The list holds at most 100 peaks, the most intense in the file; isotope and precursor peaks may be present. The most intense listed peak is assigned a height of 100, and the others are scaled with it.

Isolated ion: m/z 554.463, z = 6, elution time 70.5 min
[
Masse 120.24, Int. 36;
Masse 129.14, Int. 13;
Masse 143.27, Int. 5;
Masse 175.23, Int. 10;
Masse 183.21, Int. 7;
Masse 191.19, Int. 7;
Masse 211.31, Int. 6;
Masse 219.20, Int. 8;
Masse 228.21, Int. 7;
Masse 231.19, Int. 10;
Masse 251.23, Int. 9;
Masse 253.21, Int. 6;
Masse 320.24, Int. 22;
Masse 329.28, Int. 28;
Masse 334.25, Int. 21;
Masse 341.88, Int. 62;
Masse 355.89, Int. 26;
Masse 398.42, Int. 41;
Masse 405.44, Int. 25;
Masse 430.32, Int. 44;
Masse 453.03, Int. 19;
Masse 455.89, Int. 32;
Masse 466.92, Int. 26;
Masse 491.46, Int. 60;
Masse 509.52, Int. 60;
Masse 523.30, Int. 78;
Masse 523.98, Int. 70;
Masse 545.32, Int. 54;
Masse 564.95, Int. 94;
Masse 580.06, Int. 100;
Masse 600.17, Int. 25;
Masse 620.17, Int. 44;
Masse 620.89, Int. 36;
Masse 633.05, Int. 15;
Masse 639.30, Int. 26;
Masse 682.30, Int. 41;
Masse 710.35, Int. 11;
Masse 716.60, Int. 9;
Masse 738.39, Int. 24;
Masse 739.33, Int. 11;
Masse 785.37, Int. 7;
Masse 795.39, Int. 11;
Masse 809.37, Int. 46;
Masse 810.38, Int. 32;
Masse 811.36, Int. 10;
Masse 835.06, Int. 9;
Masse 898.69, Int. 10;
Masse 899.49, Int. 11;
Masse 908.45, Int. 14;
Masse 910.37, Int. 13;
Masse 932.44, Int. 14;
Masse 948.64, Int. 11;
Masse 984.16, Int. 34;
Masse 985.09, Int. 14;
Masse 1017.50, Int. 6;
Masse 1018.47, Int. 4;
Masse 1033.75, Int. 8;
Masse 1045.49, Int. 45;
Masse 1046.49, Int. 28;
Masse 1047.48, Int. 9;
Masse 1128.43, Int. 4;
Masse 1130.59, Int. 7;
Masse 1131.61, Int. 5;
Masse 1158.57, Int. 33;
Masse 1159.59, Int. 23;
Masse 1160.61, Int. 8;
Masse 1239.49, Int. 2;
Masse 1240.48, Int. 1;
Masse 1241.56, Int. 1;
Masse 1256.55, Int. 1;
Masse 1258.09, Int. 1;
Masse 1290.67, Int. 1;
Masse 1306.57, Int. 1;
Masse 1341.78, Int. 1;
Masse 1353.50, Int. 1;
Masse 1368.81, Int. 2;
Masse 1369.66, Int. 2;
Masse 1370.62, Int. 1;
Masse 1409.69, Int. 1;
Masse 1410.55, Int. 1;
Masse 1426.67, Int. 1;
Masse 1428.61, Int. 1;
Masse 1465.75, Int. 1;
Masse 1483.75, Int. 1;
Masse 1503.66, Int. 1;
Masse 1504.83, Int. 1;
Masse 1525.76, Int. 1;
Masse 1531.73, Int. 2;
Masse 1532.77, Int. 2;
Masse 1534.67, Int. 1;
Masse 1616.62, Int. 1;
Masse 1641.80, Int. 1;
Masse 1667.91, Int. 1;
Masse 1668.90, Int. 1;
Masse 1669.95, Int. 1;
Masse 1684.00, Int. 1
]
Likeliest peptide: LKEREEFLIPIYHQVAVQFADLHDTPGR (very high)
Modified residues: none | Explained intensity: 63% | From protein: Acetyl-CoA carboxylase 1 (Acaca, Q5SWU9)
Peak assignments: 120.24: imm. F; 175.23: y1; 329.28: y3; 341.88: y6^2; 398.42: y7^2; 430.32: y4; 455.89: y8^2; 466.92: b7^2; 491.46: y9^2; 509.52: y14^3; 523.30: b8^2; 545.32: y5; 564.95: y10^2; 580.06: b9^2; 633.05: b15^3; 639.30: b5-NH3; 682.30: y6; 785.37: b6; 795.39: y7; 835.06: b13^2; 910.37: y8; 932.44: b7; 948.64: b15^2; 984.16: b16^2; 1017.50: a8; 1033.75: b17^2; 1045.49: b8; 1046.49: b8+i; 1128.43: y10; 1158.57: b9; 1159.59: b9+i; 1525.76: y14

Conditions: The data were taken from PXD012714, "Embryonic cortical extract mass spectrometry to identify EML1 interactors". Biological source: Mus musculus. Conditions of this sample: strain: Swiss; material: embryonic cerebral cortex lysate; time: embryonic day 13.5; extract: Strep-Tactin pull-down, on-bead tryptic digest. Proteins were subjected to digestion with trypsin. Instrument used: Orbitrap Fusion. Fragmentation used: HCD. MS2 resolution: low (0.5 m/z tolerance).